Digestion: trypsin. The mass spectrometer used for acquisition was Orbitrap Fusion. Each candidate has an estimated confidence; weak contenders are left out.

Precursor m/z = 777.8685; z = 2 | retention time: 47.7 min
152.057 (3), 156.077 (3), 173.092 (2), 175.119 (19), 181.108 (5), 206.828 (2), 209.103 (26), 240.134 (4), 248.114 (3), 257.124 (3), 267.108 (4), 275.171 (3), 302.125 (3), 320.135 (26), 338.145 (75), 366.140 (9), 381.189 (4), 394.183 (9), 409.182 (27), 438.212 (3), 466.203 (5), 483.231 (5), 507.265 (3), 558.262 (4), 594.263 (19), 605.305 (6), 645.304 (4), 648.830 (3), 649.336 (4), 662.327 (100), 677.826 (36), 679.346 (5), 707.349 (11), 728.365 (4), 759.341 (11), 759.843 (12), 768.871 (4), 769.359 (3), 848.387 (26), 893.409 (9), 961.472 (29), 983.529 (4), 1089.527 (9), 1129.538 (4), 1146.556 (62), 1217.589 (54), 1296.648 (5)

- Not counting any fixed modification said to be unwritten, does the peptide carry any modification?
  The answer is no.

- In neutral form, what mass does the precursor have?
  The value is 1553.722 Da, the product of (m/z − 1.00728) and 2.

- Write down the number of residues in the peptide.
  A total of 15 residues.

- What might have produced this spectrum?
  AEHAGQLADGPTMTR
How sure: 0.99
Next best: n/a

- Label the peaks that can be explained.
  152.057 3 ?
156.077 3 ?
173.092 2 a2
175.119 19 y1
181.108 5 int(HA-CO)
206.828 2 ?
209.103 26 int(HA)
240.134 4 ?
248.114 3 ?
257.124 3 int(AGQ)
267.108 4 int(EH)
275.171 3 ?
302.125 3 ?
320.135 26 b3-H2O
338.145 75 b3
366.140 9 ?
381.189 4 a4
394.183 9 int(HAGQ)
409.182 27 b4
438.212 3 ?
466.203 5 b5
483.231 5 ?
507.265 3 ?
558.262 4 ?
594.263 19 b6
605.305 6 y5
645.304 4 y6-NH3
648.830 3 ?
649.336 4 ?
662.327 100 y6
677.826 36 y13^2
679.346 5 a7
707.349 11 b7
728.365 4 ?
759.341 11 y7-H2O
759.843 12 ?
768.871 4 parent-H2O^2
769.359 3 parent-NH3^2
848.387 26 y8
893.409 9 b9
961.472 29 y9
983.529 4 ?
1089.527 9 y10
1129.538 4 y11-NH3
1146.556 62 y11
1217.589 54 y12
1296.648 5 ?

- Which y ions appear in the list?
  y1, y5, y6, y8, y9, y10, y11, y12 and y13.